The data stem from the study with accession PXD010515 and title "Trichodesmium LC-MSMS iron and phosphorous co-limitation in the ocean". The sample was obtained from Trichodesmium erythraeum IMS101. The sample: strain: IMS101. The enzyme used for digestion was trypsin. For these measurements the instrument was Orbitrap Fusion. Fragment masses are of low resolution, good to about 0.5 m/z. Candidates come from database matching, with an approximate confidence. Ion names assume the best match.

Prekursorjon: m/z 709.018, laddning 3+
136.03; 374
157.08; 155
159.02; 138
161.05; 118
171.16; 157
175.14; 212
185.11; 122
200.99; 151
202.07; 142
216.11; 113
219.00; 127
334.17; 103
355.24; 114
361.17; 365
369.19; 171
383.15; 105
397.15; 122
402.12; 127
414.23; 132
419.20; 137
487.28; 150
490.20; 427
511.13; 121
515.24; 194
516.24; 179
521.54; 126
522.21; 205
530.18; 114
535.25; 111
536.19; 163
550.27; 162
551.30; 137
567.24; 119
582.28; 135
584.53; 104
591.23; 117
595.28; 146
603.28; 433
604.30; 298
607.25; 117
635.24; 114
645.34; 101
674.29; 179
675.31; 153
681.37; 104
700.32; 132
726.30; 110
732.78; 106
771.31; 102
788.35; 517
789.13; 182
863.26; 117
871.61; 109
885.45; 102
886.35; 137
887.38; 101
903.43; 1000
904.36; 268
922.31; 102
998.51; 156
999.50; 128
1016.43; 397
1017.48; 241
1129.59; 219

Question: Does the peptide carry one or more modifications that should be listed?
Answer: No, there is none to report.

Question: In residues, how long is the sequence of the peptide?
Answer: A total of 19 residues.

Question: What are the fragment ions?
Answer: 175.14 y1 +R; 361.17 y3 +SV; 490.20 y4 +E; 603.28 y5 +L; 674.29 y6 +A; 788.35 y7 +N; 903.43 y8 +D; 1016.43 y9 +I; 1129.59 y10 +L; 595.28 b5; 726.30 b13++; 157.08 y1-H2O; 771.31 y7-NH3; 886.35 y8-NH3; 998.51 y9-H2O; 161.05 a2; 136.03 imm(Y); 159.02 imm(W); 904.36 y8 13C; 1017.48 y9 13C

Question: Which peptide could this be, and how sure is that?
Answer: GMYGWTVNSLIDNALESVR (99%)